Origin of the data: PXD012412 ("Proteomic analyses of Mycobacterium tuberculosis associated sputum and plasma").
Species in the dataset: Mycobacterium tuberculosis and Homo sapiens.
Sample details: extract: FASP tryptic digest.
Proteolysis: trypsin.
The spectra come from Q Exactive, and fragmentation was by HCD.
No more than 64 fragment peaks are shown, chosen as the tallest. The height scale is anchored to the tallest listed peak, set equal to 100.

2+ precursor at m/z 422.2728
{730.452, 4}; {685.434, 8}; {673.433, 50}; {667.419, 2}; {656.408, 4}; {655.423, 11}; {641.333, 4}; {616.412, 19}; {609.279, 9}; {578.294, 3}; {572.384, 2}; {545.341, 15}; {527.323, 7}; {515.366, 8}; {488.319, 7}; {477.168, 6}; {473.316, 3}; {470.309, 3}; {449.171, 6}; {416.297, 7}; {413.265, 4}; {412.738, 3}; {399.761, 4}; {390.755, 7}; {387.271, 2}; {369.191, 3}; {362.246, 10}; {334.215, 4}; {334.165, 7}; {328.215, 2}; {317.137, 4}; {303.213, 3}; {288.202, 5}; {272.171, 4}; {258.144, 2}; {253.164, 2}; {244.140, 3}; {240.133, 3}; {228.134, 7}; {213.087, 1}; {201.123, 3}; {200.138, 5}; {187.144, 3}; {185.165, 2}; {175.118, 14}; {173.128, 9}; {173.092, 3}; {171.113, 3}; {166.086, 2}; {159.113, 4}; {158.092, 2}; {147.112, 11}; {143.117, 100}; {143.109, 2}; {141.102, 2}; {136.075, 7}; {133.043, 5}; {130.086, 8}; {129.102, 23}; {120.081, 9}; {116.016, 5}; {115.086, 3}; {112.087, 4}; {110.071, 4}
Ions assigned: immonium R-NH3 (112.087), y1-H2O (129.102), y1-NH3 (130.086), a1 (143.117), y1 (147.112), b1 (171.113), internal TV-CO (173.128), a2 (200.138), internal TV (201.123), b2 (228.134), internal GTV-H2O (240.133), internal GTV (258.144), y2 (303.213), y6-H2O^2+ (328.215), precursor-H2O^2+ (413.265), y3 (416.297), internal TVIR (470.309), y4 (515.366), y5 (616.412), y6-H2O (655.423), y6-NH3 (656.408), y6 (673.433)
Call: (cam)-LGTVIRK
ID confidence: 0.85
Other contenders: other (0.15)
Elemental formula: C37H70N12O10 | Precursor error: -3.2 ppm | Cleavages seen: 6 of 6 | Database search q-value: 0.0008